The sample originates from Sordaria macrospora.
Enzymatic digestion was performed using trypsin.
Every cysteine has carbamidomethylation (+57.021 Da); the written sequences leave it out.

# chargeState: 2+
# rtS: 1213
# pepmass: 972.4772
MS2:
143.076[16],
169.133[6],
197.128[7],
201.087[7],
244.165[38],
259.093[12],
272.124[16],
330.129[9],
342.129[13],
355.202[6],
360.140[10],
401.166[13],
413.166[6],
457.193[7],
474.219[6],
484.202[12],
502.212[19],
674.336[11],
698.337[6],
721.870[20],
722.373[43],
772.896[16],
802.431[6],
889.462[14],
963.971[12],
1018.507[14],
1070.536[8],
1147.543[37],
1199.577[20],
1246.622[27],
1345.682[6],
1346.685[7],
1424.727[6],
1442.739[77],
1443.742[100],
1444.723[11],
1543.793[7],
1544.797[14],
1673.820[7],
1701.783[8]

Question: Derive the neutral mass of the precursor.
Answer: The expression (m/z − 1.00728) × 2 evaluates to 1942.940 Da.

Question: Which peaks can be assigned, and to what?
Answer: int PV-CO (169.13) | int PV (197.13) | int AE (201.09) | y2 (244.17) | int EE (259.09) | b3 (272.12) | int AEE (330.13) | int EET-H2O (342.13) | y3-H2O (355.20) | int EET (360.14) | b4 (401.17) | int EETP (457.19) | a5 (474.22) | b5-H2O (484.20) | b5 (502.21) | y6 (674.34) | b7 (698.34) | y13++ (721.87) | y7 (802.43) | y8 (889.46) | p-NH3++ (963.97) | y9 (1018.51) | y10 (1147.54) | y11 (1246.62) | y12 (1345.68) | y12 13C (1346.69) | y13-H2O (1424.73) | y13 (1442.74) | y13 13C (1443.74) | y14 (1543.79)

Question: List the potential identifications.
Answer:
#1 AAEETPVVEESKATEEPK 99%

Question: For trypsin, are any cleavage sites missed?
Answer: The peptide has 1, after K12.

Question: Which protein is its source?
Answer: Uncharacterized protein (SMACR_03978, A0A8S9A0S3), residues 594 to 611.

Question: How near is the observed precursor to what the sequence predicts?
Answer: The deviation from the calculated m/z of 972.4758 is +1.4 ppm.

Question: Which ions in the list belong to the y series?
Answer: y2, y6, y7, y8, y9, y10, y11, y12, y13 and y14.